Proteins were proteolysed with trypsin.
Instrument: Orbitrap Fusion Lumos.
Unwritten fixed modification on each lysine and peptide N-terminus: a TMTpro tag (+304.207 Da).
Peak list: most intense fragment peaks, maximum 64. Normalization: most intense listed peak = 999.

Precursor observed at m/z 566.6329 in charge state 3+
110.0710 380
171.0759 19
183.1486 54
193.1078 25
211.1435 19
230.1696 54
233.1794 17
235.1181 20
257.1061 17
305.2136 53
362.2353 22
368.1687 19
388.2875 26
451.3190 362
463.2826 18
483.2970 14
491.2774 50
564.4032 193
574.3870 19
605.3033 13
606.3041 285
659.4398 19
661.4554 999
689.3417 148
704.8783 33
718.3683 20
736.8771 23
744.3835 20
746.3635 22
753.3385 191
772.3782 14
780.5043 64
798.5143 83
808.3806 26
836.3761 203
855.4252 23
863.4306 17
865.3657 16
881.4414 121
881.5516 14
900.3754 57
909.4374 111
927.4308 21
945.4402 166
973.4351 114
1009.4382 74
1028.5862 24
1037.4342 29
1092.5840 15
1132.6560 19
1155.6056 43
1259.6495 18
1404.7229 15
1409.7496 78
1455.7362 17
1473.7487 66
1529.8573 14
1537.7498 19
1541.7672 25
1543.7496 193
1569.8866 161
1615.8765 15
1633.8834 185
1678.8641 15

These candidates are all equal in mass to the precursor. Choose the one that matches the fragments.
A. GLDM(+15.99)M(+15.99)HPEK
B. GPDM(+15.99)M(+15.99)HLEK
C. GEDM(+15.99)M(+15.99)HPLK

Option C, GEDM(+15.99)M(+15.99)HPLK. Ion matches (b and y): 2 for A, 2 for B and 11 for C.

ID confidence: 99%
Marked peaks: 110.07 [imm(H)]; 183.15 [int. PL-28]; 211.14 [int. PL]; 235.12 [int. HP]; 305.21 [whole tag]; 362.24 [b1]; 451.32 [y1]; 463.28 [a2]; 491.28 [b2]; 564.40 [y2]; 606.30 [b3]; 661.46 [y3]; 689.34 [b4-64]; 753.34 [b4]; 780.50 [y4-18]; 798.51 [y4]; 836.38 [b5-64]; 881.55 [y5-64]; 900.38 [b5]; 973.44 [b6-64]; 1009.44 [a6]; 1028.59 [y6-64]; 1037.43 [b6]; 1092.58 [y6]